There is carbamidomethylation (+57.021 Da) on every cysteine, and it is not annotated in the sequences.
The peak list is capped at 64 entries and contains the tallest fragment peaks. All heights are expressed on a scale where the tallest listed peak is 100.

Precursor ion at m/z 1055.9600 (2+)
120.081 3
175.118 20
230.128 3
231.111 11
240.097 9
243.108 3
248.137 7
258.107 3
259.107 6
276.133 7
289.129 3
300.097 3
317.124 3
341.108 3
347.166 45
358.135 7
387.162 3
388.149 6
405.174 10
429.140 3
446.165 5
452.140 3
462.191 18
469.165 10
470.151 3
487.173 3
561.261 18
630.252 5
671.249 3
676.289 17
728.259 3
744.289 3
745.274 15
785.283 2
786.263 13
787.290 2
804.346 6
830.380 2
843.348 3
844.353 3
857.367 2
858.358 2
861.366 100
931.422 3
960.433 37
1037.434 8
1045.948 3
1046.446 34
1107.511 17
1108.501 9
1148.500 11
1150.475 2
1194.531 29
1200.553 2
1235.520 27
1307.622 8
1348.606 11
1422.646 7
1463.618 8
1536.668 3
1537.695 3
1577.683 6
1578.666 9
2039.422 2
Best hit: [Acetyl]-QFEQNDLSFVGQDVDGDR, probability 0.90
Modifications: acetylation on the N-terminus
Molecular formula: C89H131N25O35
Calculated monoisotopic mass: 2109.9239 Da
Intensity explained: 57%
Protein: CTP synthase 2 (CTPS2, Q9NRF8)
Residues: 491-508
Protein's organism: Homo sapiens
Residues the ladder does not order: Q1-N5, G16-D17
Fragment annotation:
175.118,y1
347.166,y3
462.191,y4
561.261,y5
676.289,y6
804.346,y7
861.366,y8
960.433,y9
1107.511,y10
1194.531,y11
1307.622,y12
1422.646,y13
843.348,y8-H2O
787.290,b6-NH3
240.097,internal EQ-H2O
243.108,internal QN
258.107,internal EQ
358.135,internal QND
387.162,internal FEQ-H2O
405.174,internal FEQ
487.173,internal EQND
120.081,imm(F)

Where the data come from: Sample origin: Homo sapiens. The protein sample was treated with trypsin for digestion. Fragmentation method: HCD.